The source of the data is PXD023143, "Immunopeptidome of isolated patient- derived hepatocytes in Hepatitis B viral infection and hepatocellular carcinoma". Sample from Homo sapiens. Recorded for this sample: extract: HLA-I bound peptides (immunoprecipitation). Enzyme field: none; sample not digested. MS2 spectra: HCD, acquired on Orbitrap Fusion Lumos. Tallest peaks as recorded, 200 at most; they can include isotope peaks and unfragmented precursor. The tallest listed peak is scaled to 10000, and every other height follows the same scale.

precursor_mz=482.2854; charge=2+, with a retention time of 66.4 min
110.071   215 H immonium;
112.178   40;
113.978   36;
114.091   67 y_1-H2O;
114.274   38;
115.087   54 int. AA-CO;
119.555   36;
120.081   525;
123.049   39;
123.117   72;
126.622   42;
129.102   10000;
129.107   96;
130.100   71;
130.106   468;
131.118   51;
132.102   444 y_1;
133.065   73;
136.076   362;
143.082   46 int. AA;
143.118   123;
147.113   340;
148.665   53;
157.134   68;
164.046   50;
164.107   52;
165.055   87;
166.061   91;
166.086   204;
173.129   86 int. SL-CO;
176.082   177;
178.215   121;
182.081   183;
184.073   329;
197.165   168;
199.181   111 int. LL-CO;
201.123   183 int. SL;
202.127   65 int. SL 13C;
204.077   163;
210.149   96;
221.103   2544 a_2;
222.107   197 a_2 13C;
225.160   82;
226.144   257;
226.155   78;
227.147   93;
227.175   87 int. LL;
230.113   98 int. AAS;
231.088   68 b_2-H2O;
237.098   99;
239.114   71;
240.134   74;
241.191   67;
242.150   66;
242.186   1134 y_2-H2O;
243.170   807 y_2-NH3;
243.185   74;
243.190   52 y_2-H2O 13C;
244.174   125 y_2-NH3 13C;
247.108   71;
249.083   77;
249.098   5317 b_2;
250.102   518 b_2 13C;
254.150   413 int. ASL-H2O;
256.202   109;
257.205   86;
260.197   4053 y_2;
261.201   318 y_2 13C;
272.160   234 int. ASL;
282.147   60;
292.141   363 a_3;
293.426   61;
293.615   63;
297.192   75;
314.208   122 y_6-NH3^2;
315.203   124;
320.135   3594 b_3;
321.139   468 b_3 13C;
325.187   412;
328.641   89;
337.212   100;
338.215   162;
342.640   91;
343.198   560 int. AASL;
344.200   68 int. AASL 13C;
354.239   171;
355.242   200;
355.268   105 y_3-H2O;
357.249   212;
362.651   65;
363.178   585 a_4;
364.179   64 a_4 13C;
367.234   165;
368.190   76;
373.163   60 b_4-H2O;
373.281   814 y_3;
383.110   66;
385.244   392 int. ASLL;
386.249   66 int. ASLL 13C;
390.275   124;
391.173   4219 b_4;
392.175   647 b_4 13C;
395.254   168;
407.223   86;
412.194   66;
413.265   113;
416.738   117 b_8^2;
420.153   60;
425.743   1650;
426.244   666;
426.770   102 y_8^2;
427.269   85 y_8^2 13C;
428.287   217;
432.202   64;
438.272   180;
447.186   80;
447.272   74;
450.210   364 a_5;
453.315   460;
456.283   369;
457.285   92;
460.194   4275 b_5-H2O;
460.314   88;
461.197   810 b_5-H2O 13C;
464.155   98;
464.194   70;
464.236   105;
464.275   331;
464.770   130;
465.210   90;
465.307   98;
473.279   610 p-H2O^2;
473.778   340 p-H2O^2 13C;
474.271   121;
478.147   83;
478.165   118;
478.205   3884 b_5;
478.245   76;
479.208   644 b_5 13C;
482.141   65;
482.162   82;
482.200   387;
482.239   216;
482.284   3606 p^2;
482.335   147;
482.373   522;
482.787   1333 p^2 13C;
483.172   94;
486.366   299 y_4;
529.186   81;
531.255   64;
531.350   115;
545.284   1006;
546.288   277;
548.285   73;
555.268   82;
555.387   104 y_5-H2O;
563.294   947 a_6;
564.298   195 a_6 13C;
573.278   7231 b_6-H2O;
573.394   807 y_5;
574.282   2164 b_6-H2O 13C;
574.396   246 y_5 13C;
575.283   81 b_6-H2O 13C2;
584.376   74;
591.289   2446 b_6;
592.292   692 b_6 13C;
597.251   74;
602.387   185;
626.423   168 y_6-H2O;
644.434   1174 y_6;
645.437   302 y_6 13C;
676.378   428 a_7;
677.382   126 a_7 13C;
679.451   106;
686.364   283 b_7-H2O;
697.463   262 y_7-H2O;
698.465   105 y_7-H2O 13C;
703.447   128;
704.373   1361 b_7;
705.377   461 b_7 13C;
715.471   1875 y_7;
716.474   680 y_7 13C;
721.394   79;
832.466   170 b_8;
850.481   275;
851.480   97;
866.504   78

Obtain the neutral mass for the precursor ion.
962.556 Da, i.e. (m/z − 1.00728) × 2.

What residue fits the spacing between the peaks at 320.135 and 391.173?
Peak-to-peak difference 71.038; matches alanine (A), residue mass 71.037.

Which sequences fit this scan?
(pyro)-QHAASLLKL
ID confidence: 99%
Alternative assignments: none

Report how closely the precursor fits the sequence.
The error is +1.4 ppm relative to the theoretical m/z of 482.2847.

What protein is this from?
Protein virilizer homolog (VIRMA, Q69YN4), residues 870 to 878.

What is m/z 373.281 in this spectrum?
m/z 373.281 is y_3: the last 3 residues (LKL), charge 1+.

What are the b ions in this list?
b2, b3, b4, b5, b6, b7 and b8.